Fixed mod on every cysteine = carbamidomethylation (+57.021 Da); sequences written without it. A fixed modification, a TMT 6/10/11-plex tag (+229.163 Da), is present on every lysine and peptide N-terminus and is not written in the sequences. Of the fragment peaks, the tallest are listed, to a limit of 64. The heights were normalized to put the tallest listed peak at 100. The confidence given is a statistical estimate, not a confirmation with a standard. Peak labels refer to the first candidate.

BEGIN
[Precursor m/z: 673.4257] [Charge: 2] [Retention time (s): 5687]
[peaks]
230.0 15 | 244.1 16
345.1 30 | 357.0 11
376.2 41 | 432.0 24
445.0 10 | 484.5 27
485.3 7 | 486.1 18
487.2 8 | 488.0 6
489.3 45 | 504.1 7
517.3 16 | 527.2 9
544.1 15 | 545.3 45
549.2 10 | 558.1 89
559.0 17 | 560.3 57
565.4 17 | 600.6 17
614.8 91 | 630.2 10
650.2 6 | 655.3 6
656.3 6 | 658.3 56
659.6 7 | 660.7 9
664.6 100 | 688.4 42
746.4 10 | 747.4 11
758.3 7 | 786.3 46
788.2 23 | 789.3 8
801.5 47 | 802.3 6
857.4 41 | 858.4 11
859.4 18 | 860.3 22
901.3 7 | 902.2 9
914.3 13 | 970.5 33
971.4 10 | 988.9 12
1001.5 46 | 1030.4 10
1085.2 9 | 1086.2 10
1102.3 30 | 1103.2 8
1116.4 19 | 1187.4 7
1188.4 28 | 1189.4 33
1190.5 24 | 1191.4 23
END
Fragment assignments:
  376.2 y1 +K
  489.3 y2 +L
  560.3 y3 +A
  688.4 y4 +Q
  801.5 y5 +L
  1001.5 y7 +SL
  345.1 b1 +D
  432.0 b2 +S
  545.3 b3 +L
  658.3 b4 +L
  786.3 b5 +Q
  857.4 b6 +A
  970.5 b7 +L
  527.2 b3-H2O
  517.3 a3
  758.3 a5
  664.6 prec-H2O 2+
  802.3 y5 M+1
  858.4 b6 M+1
  971.4 b7 M+1
Peptide call: DSLLQALK
P(correct): 99%
Modified residues: only the fixed ones
Calculated monoisotopic mass: 1344.8382 Da
Mass error: -1.0 ppm
Matched intensity: 49%
Bond coverage: 7 of 7
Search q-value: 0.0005
Order taken from the database: none

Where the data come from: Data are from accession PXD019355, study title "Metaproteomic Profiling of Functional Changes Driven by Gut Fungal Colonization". Sample from Mus musculus. Jejunal tissue lysed by bead-beating, trypsin digested, TMT 6-plex labelled, C18 nanoLC 120 min gradient, Orbitrap Fusion Lumos with MS2 and MS3 (SPS) acquisition. Conditions of this sample: material: jejunal tissue. enzyme=trypsin. Fragmentation: CID; instrument: Orbitrap Fusion Lumos. Fragment masses are of low resolution, good to about 0.5 m/z.